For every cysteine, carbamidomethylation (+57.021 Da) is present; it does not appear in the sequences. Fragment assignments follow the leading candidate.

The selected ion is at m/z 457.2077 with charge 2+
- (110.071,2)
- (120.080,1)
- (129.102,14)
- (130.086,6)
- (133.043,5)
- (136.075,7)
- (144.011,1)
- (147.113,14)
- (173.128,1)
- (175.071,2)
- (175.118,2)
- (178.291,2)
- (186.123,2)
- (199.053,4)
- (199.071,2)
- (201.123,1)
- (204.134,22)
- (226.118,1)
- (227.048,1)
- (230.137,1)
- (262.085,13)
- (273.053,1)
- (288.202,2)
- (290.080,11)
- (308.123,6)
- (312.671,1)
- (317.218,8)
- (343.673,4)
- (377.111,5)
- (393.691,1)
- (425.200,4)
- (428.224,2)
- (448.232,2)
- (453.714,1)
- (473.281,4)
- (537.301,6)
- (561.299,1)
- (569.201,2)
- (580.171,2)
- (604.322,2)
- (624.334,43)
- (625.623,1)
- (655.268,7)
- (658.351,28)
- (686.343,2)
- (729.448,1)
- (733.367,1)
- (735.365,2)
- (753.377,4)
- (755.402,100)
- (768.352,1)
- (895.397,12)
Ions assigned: 147.113 y1+ +K; 204.134 y2+ +G; 317.218 y3+ +I; 537.301 y5+ +GY; 624.334 y6+ +S; 312.671 y6++; 753.377 y7+ +E; 290.080 b2+ +CE; 377.111 b3+ +S; 129.102 y1-H2O+; 130.086 y1-NH3+; 186.123 y2-H2O+; 735.365 y7-H2O+; 133.043 a1+; 262.085 a2+; 308.123 int(SGY); 136.075 immonium Y
Candidates:
  CESGYIGK, probability 0.99
PTMs: only the fixed ones
Elemental formula: C38H60N10O14S
Share of listed intensity explained: 45%
Backbone bonds with an ion: 6 of 7
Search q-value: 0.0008
From protein: Integrin beta-2 (Itgb2, P11835)
Residues: 473-480
Observed mass: 912.401 Da
Order taken from the database: G4-Y5

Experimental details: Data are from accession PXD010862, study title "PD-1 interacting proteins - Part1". Species sampled: Mus musculus. Recorded for this sample: material: CD4+ effector T cells; extract: Strep-Tactin affinity purification of PD-1 complexes. The digestion used trypsin. Recorded on Orbitrap Fusion Lumos. Note that fragments of known charge are reported as if singly charged.